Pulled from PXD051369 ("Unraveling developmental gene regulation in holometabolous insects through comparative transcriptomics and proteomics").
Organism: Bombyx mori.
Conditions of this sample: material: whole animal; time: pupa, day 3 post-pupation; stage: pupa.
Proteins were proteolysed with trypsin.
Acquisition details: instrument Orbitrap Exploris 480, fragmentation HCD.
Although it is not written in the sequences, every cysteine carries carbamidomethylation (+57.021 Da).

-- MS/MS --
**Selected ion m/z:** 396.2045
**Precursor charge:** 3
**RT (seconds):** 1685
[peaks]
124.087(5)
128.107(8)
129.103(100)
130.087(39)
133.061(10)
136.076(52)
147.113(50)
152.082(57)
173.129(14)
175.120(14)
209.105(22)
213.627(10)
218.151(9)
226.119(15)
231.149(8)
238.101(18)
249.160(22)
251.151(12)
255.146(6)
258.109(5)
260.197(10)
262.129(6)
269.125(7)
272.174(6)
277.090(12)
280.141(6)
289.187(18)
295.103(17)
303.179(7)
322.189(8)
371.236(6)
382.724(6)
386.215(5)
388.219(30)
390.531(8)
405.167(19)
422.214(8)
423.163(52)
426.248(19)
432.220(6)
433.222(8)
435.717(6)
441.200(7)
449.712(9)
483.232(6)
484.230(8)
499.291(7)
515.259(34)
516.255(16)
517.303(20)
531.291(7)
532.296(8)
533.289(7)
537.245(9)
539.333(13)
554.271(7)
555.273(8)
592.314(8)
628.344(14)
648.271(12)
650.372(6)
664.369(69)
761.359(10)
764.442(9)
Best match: (ac)-HDQPQLHAAK 75%; alternatively other 25%
What each peak is: 147.113 is y1, 218.151 is y2, 289.187 is y3, 426.248 is y4, 213.627 is y4(2+), 539.333 is y5, 764.442 is y7, 382.724 is y7(2+), 295.103 is b2, 423.163 is b3, 648.271 is b5, 761.359 is b6, 449.712 is b7(2+), 129.103 is y1-18, 130.087 is y1-17, 277.090 is b2-18, 441.200 is b7-17(2+), 152.082 is a1, 390.531 is prec-17(3+), 280.141 is int(HAA), 322.189 is int(LHA)